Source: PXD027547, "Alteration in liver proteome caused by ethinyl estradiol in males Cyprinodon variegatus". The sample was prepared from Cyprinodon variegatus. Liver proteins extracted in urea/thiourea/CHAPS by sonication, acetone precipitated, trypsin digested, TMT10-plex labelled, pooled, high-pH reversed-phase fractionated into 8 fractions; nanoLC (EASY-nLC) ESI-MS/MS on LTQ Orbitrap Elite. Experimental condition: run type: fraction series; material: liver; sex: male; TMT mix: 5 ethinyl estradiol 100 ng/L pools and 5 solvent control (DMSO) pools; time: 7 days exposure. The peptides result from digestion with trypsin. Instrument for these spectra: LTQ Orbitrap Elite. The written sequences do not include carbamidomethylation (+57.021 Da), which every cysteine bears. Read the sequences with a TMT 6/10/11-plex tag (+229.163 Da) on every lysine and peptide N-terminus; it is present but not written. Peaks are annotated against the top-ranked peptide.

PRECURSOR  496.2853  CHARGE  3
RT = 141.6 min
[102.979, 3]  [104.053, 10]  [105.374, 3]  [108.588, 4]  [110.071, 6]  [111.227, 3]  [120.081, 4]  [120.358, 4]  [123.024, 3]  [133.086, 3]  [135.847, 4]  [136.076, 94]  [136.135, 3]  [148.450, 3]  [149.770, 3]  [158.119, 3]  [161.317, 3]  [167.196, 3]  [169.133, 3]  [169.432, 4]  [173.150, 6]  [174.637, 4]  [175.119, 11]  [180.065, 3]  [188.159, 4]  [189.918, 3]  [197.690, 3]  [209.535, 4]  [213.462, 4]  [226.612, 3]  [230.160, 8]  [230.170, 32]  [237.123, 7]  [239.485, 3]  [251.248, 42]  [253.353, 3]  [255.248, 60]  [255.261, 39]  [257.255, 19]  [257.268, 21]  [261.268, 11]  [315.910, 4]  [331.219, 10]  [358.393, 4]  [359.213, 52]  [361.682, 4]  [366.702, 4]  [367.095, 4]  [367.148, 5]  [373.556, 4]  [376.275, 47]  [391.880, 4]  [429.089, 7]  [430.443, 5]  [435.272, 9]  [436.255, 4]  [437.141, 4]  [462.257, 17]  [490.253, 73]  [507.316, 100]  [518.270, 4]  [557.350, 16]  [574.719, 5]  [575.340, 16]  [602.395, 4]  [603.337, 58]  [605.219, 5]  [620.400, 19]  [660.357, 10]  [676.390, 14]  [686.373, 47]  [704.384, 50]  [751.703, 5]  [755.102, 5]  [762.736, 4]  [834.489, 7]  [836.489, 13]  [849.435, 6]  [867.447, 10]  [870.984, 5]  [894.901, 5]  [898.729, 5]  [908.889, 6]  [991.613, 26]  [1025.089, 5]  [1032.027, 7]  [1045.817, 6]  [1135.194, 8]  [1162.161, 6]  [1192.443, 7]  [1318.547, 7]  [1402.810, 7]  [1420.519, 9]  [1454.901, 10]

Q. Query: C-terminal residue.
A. Lysine (K).

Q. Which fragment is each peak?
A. {"376.275": "y1 +K", "507.316": "y2 +M", "620.400": "y3 +I", "359.213": "b1 +E", "490.253": "b2 +M", "603.337": "b3 +L", "704.384": "b4 +T", "867.447": "b5 +Y", "686.373": "b4-H2O", "849.435": "b5-H2O", "331.219": "a1", "462.257": "a2", "575.340": "a3", "676.390": "a4", "104.053": "imm M", "136.076": "imm Y", "230.170": "cleaved tag"}

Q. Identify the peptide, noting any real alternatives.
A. EMLTYIMK
Posterior probability: 99%
Other candidates: nothing close